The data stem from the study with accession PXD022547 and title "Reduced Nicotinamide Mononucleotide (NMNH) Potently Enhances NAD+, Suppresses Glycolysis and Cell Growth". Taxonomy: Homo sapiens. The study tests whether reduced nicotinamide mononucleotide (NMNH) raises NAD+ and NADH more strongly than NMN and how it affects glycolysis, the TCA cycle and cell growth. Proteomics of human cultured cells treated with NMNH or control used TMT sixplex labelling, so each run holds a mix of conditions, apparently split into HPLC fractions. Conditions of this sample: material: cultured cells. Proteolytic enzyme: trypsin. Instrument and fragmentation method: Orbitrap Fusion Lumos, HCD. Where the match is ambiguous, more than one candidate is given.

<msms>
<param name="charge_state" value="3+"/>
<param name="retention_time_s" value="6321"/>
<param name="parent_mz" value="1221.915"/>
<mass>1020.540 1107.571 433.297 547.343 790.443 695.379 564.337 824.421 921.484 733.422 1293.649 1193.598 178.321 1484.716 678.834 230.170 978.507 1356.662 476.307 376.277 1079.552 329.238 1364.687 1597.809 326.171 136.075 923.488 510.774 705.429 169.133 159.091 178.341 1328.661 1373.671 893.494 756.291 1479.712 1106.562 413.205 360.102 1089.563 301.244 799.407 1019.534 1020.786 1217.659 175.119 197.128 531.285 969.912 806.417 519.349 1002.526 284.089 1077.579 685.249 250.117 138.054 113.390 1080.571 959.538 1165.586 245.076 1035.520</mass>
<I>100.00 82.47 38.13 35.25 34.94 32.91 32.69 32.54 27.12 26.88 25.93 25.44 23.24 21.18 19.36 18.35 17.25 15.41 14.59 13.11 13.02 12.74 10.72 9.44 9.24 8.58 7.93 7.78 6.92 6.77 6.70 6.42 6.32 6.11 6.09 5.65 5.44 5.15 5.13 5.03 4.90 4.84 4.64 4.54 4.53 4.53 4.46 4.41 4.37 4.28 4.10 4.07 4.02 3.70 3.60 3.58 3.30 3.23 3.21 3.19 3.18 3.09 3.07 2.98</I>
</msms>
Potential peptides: {"(+229.16)-VFAWGMGTNYQLGTGQDEDAWSPVEMMGK(+229.16)": 0.99}
Formula: C157[13C]8H245N37[15N]2O49S3
Theoretical neutral mass: 3662.7250 Da
Bond coverage: 23 of 28
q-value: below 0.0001
From protein: Regulator of chromosome condensation (RCC1, P18754)
Position in protein: 366-394
Protein's organism: Homo sapiens
Neutral mass: 3662.723 Da
Residues whose order the peaks leave open: G13-E18
What each peak is:
136.075  immonium Y
159.091  immonium W
169.133  PV-CO internal
197.128  PV internal
230.170  cleaved tag
245.076  DE internal
301.244  a1
326.171  PVE internal
329.238  b1
360.102  DED internal
376.277  y1
413.205  SPVE internal
433.297  y2
476.307  b2
510.774  y7 2+
519.349  a3
547.343  b3
564.337  y3
695.379  y4
705.429  a4
733.422  b4
790.443  b5
806.417  y5-H2O
824.421  y5
893.494  a6
921.484  b6
923.488  y6
978.507  b7
1002.526  y7-H2O
1020.540  y7
1079.552  b8
1089.563  y8-H2O
1107.571  y8
1193.598  b9
1293.649  y9
1328.661  a10
1356.662  b10
1364.687  y10
1479.712  y11
1484.716  b11
1597.809  b12